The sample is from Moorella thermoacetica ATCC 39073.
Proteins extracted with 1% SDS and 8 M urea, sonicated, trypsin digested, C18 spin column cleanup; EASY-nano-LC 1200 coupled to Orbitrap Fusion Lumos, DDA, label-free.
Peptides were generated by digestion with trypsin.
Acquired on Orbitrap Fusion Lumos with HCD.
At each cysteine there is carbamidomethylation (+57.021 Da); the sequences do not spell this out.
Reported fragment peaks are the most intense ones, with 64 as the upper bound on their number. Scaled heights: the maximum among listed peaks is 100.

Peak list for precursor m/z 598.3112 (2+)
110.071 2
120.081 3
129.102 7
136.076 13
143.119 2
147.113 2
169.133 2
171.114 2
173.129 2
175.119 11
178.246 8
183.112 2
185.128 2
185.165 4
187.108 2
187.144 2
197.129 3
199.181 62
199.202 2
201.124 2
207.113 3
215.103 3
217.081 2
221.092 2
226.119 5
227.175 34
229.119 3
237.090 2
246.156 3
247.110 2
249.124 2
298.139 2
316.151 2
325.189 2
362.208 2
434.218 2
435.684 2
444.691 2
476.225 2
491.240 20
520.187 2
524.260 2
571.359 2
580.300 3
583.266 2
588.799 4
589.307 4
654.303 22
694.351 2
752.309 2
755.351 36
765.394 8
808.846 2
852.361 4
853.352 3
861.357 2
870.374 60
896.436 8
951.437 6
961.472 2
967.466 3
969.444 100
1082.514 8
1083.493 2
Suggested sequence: LIVDTYGGMAR, 99%
Modifications: none | Chemical formula: C52H86N14O16S | Calculated monoisotopic mass: 1194.6067 Da | Error: +1.0 ppm | Precursor neutral mass: 1194.608 Da | Order not fixed by the main ion series: G8-M9
Explained peaks:
136.076: imm Y
175.119: y1
187.108: int VD-CO
199.181: a2
215.103: int VD
217.081: int DT
221.092: int YG
227.175: b2
246.156: y2
298.139: int VDT-H2O
316.151: int VDT
434.218: y4
476.225: y9-H2O²⁺
491.240: y5
589.307: precursor-H2O²⁺
654.303: y6
755.351: y7
852.361: y8-H2O
853.352: y8-NH3
870.374: y8
951.437: y9-H2O
969.444: y9